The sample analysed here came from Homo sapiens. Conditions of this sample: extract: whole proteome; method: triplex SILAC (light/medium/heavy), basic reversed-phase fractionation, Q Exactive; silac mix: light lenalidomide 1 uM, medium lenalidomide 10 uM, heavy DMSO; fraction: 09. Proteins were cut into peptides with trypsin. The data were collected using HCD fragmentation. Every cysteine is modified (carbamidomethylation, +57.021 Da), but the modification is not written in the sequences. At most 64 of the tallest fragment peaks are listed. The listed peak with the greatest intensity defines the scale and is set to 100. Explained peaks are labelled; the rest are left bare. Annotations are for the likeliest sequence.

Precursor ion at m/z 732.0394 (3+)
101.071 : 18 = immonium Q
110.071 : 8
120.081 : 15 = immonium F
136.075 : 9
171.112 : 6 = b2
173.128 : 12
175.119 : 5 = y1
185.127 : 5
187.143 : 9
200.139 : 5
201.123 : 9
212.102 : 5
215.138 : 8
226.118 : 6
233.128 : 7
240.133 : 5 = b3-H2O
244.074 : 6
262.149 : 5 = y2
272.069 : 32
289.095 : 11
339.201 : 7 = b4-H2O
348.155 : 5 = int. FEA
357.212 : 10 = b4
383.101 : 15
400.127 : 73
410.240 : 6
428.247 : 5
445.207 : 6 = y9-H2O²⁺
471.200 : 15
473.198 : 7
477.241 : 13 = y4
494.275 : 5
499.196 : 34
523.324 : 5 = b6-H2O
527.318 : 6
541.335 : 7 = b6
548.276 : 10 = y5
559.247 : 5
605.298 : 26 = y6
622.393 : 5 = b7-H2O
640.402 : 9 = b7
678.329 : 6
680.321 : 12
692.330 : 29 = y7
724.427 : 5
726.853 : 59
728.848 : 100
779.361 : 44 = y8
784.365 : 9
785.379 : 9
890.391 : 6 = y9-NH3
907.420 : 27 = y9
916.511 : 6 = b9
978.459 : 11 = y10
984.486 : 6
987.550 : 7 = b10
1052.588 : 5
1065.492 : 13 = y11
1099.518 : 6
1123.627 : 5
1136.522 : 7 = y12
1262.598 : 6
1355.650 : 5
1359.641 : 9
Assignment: IGSVLAVFEAAASAQSSGASQSR 98%
Elemental formula: C92H152N28O34
Theoretical neutral mass: 2193.1026 Da
Organism: Homo sapiens
Precursor neutral mass: 2193.096 Da